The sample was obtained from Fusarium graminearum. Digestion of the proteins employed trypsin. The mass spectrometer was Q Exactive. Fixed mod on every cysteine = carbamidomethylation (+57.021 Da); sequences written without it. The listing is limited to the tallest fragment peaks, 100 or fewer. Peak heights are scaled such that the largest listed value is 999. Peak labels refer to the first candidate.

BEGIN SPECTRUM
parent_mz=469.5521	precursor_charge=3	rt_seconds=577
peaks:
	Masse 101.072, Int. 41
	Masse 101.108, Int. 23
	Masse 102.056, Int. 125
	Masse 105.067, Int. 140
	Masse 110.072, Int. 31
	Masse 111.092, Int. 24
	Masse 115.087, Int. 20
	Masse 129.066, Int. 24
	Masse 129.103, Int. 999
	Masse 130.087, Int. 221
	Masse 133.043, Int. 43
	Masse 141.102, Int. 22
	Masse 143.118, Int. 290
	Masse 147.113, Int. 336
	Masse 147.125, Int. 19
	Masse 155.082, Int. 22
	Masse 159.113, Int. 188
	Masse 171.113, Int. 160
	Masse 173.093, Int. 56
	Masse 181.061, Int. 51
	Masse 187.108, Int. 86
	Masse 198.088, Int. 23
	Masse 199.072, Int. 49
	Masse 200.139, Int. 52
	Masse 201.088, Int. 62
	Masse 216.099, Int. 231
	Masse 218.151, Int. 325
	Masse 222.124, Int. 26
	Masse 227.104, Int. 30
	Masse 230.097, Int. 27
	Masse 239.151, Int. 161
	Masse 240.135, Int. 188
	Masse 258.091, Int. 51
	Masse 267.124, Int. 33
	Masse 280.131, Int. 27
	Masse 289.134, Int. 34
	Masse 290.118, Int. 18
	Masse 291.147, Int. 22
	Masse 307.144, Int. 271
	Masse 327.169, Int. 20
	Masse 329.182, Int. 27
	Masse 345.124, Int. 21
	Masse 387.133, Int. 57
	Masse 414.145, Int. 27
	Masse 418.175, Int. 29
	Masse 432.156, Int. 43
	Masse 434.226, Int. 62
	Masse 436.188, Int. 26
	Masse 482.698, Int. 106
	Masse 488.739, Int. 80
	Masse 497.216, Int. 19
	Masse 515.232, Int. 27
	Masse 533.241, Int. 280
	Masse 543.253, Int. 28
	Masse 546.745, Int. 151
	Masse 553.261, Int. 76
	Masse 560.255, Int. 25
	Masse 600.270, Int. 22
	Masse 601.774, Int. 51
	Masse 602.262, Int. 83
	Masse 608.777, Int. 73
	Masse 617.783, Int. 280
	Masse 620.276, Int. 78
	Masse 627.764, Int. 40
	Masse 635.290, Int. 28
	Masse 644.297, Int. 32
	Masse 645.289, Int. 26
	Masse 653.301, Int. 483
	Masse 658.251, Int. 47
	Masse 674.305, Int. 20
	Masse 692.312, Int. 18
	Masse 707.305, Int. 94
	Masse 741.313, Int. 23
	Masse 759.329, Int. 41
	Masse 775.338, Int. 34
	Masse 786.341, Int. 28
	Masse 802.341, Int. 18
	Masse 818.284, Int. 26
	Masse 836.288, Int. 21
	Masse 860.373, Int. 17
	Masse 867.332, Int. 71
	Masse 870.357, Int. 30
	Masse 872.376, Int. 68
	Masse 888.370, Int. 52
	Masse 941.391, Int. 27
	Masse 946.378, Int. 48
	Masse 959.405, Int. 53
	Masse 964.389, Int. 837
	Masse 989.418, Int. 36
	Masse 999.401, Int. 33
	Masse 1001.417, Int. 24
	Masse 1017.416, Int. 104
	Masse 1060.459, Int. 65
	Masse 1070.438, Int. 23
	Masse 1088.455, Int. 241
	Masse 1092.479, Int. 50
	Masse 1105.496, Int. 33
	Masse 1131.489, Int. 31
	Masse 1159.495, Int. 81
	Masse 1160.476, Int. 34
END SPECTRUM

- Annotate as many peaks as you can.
  101.07 -> imm(Q) | 101.11 -> imm(K) | 102.06 -> imm(E) | 129.10 -> y1-H2O+ | 130.09 -> y1-NH3+ | 133.04 -> imm(C(cam)) | 147.11 -> y1+ | 159.11 -> a2+ | 187.11 -> b2+ | 267.12 -> y4++ | 289.13 -> y2-H2O+ | 290.12 -> y2-NH3+ | 307.14 -> y2+ | 345.12 -> internal-PCS | 387.13 -> internal-PEC | 418.18 -> y3-H2O+ | 432.16 -> internal-PCSS | 436.19 -> y3+ | 482.70 -> y8++ | 515.23 -> y4-H2O+ | 533.24 -> y4+ | 546.75 -> y9++ | 601.77 -> y10-H2O++ | 602.26 -> y5-H2O+ | 620.28 -> y5+ | 645.29 -> y11-H2O++ | 658.25 -> internal-PCSSPE | 707.31 -> y6+ | 867.33 -> y7+ | 946.38 -> y8-H2O+ | 964.39 -> y8+ | 1092.48 -> y9+

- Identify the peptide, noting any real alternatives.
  {"VSQKPCSSPECK": "99%"}

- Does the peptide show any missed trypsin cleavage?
  No missed sites.

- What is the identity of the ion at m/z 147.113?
  m/z 147.113, ion y1+, the last residue (K), charge 1+.

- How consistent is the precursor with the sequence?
  theoretical_mz=469.5516; error=+1.1 ppm.

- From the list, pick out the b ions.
  b2.